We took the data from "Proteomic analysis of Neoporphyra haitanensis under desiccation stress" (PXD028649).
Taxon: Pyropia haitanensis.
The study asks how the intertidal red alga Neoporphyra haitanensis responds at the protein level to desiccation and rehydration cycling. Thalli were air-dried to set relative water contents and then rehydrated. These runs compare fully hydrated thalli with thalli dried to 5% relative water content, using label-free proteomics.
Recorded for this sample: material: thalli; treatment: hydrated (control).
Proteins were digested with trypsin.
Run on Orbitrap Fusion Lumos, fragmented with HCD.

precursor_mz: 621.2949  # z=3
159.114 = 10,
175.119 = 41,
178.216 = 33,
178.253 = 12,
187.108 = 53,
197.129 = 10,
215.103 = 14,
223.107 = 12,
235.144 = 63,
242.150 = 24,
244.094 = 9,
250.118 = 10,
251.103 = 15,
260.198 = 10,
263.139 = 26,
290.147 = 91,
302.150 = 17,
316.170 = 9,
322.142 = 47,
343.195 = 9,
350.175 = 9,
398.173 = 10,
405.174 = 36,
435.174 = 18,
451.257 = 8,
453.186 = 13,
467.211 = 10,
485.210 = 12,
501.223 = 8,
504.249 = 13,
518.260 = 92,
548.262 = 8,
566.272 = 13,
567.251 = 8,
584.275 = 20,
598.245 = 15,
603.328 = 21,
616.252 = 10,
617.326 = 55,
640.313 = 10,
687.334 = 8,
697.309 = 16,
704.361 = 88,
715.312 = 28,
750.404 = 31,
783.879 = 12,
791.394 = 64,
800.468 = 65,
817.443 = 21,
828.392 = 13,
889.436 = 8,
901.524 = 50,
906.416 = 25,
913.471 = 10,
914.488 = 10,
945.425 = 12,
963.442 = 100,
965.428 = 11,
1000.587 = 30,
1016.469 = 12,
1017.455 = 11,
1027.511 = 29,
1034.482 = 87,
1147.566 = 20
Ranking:
#1 YVSYAMIAGDSSVLDDR, 99%
PTMs: none
Formula: C80H124N20O29S
Precursor mass error: +3.5 ppm
Intensity explained: 67%
Neutral mass: 1860.863 Da
Peak labels: 159.114 (internal-VS-CO) | 175.119 (y1) | 187.108 (internal-VS) | 223.107 (internal-SY-CO) | 235.144 (a2) | 242.150 (internal-IAG) | 244.094 (internal-AGD) | 251.103 (internal-SY) | 263.139 (b2) | 290.147 (y2) | 316.170 (internal-AMI) | 322.142 (internal-SYA) | 350.175 (b3) | 405.174 (y3) | 501.223 (y4-NH3) | 518.260 (y4) | 566.272 (b5-H2O) | 584.275 (b5) | 617.326 (y5) | 687.334 (y6-NH3) | 697.309 (b6-H2O) | 704.361 (y6) | 715.312 (b6) | 791.394 (y7) | 828.392 (b7) | 906.416 (y8) | 945.425 (y9-H2O) | 963.442 (y9) | 1016.469 (y10-H2O) | 1017.455 (y10-NH3) | 1034.482 (y10) | 1147.566 (y11)